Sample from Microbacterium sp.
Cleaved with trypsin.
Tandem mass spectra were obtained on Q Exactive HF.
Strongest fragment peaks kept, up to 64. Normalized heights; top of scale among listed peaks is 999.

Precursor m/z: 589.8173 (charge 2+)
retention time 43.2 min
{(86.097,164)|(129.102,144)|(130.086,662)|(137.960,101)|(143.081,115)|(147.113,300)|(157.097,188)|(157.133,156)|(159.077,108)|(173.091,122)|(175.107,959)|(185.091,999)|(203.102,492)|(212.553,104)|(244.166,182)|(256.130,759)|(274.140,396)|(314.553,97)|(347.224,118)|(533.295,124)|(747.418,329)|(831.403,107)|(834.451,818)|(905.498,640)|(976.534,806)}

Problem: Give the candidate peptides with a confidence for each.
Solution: TTAASTLADTVK
Probability correct: 99%
Also possible: none in contention

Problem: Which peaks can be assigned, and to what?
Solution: {"86.097": "imm(L/I)", "129.102": "y1-H2O", "130.086": "y1-NH3", "143.081": "int. AA", "147.113": "y1", "159.077": "int. AS", "173.091": "int. TA", "175.107": "a2", "185.091": "b2-H2O", "203.102": "b2", "256.130": "b3-H2O", "274.140": "b3", "347.224": "y3", "533.295": "y5", "747.418": "y7", "834.451": "y8", "905.498": "y9", "976.534": "y10"}

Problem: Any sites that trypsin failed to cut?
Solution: There are none.

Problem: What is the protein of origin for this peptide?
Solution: Hypothetical MoxR-like ATPase (MLI01_00740, A0A4Y4B2X2, Microbacterium maritypicum), residues 91 to 102 (shared; other genes: 2).

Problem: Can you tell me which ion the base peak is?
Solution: The ion b2-H2O accounts for m/z 185.091: the first 2 residues (TT), charge 1+ after loss of water.